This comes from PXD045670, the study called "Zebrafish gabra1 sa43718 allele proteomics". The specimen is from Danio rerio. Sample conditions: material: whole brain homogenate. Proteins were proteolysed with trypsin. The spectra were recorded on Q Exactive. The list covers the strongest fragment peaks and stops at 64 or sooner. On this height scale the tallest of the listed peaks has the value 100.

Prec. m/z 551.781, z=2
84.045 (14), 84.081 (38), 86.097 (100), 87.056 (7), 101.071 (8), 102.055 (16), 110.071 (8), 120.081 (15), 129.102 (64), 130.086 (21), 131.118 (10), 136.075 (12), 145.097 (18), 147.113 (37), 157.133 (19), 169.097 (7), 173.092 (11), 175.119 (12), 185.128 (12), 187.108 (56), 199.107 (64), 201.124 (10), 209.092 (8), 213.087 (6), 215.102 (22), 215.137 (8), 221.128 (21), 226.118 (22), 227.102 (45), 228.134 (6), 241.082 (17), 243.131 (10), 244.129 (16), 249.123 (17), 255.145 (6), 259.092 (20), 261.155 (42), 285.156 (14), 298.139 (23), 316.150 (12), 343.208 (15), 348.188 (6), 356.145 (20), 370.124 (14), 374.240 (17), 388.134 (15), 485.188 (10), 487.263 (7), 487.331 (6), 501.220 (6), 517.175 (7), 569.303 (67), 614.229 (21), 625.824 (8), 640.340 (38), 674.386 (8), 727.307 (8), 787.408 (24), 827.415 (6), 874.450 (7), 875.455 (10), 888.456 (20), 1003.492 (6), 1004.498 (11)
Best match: DVTFAPEAPR (0.99)
Modifications: none
Matched intensity: 29%
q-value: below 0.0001
Source protein: Serine/threonine-protein phosphatase 6 regulatory subunit 3 isoform X1 (ppp6r3, A0AC58IUF1)
Position in protein: 634-643
Organism: Danio rerio
Observed mass: 1101.547 Da
Peak assignments:
569.30 → y5
187.11 → a2
640.34 → y6
787.41 → y7
298.14 → b3-H2O
215.10 → b2
888.46 → y8
102.06 → Imm-E
120.08 → Imm-F
343.21 → y3
84.05 → Imm-E-H2O
285.16 → y5++
316.15 → b3
175.12 → y1
255.15 → y2-NH3